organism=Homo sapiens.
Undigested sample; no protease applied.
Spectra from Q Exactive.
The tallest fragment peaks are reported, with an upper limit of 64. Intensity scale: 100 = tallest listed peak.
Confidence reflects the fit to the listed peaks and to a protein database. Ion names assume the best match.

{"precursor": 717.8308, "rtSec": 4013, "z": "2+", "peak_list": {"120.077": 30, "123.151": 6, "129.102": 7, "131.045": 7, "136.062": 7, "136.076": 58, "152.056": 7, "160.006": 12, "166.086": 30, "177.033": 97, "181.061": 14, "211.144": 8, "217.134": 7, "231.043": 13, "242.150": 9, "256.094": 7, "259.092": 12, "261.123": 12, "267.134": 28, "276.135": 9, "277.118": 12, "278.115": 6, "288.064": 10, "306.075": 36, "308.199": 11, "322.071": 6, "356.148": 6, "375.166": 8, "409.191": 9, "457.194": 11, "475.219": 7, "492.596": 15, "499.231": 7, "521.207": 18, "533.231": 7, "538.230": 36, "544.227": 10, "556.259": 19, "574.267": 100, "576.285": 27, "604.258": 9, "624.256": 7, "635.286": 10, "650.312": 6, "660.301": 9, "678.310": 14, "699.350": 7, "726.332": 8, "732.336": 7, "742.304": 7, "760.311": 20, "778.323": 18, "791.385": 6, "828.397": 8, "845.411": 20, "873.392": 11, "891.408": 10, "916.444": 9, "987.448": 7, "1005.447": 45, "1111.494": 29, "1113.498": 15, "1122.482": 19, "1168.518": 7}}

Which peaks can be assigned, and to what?
y1 166.086 | y2 267.134 | b4 475.219 | b5 604.258 | b7 778.323 | b8 891.408 | b9 1005.447 | b10 1168.518 | b7-H2O 760.311 | b8-H2O 873.392 | b9-H2O 987.448 | a2 217.134 | internal PTEE 457.194 | internal PTEES 544.227 | imm Y 136.076

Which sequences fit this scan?
1. FPTEESSINYTF 0.99

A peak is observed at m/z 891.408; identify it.
The m/z 891.408 peak is b8, meaning the first 8 residues (FPTEESSI), charge 1+.

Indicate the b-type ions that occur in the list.
b4, b5, b7, b8, b9 and b10.

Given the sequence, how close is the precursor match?
+8.3 ppm, based on a calculated m/z of 717.8248.